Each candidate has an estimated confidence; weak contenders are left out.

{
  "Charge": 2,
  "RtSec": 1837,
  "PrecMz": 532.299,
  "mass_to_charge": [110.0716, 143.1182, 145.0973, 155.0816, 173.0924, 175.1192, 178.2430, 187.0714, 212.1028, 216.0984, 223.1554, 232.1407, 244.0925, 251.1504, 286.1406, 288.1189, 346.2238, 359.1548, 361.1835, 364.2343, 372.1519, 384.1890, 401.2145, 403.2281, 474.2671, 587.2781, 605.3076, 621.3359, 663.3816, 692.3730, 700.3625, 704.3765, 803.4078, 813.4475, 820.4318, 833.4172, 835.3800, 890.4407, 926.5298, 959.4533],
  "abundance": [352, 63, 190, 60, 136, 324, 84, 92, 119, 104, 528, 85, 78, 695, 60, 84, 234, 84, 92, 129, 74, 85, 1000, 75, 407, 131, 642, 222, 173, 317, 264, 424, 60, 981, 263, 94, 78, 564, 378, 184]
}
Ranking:
1. HLLLADPER, probability 99%
Modified residues: none | Formula: C47H78N14O14 | Calculated monoisotopic mass: 1062.5822 Da | Explained intensity: 54% | Cleavages seen: 6 of 8 | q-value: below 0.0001 | Stretches of unproven order: A5-D6, P7-E8
Identified fragments: 110.0716 H immonium | 175.1192 y1 | 187.0714 int. AD | 223.1554 a2 | 251.1504 b2 | 346.2238 b3-18 | 364.2343 b3 | 384.1890 y3-17 | 401.2145 y3 | 587.2781 y5 | 663.3816 b6 | 700.3625 y6 | 813.4475 y7 | 926.5298 y8
Apparently also in the isolation window: ATGEVMAIDR, charge 2, m/z 531.77; its peaks: 173.0924 b2 | 359.1548 b4 | 403.2281 y3 | 474.2671 y4 | 605.3076 y5 | 704.3765 y6 | 833.4172 y7 | 890.4407 y8

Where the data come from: The material is from Moorella thermoacetica ATCC 39073. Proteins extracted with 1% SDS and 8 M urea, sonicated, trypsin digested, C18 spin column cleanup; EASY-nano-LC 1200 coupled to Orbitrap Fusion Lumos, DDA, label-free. Conditions of this sample: strain: ATCC 39073. The sample was digested using trypsin. The spectra come from Orbitrap Fusion Lumos, and fragmentation was by HCD.